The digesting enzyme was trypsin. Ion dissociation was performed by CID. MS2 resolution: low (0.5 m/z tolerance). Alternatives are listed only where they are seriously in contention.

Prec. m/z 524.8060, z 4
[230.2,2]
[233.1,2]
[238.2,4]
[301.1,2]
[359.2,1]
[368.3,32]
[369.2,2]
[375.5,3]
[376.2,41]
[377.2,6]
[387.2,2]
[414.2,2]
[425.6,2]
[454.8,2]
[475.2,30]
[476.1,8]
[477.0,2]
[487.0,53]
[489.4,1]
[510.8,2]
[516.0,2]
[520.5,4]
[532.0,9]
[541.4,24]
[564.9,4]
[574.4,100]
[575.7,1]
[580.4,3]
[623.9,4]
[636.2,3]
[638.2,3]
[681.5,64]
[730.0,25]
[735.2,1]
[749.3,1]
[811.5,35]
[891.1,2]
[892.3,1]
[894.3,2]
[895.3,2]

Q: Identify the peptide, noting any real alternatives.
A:
* [TMT6plex]-K[TMT6plex]MDVGGLSDPYVK[TMT6plex] | 99%

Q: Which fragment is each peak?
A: {"y1": 376.2, "y2": 475.2, "y2++": 238.2, "y3": 638.2, "y4++": 368.3, "y5++": 425.6, "b7++": 580.4, "b9++": 681.5, "b10++": 730.0, "b11++": 811.5, "prec-H2O++++": 520.5, "y1 iso1": 377.2, "y2 iso1": 476.1}

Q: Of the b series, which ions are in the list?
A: b7, b9, b10 and b11.

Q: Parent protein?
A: Synaptotagmin-5 (Syt5, Q9R0N5), residues 268 to 280; the same sequence is also encoded elsewhere (other genes: 2).

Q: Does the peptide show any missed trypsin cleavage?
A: Missed cleavage count: 1; located after K1.

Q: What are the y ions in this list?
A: y1, y2, y3, y4 and y5.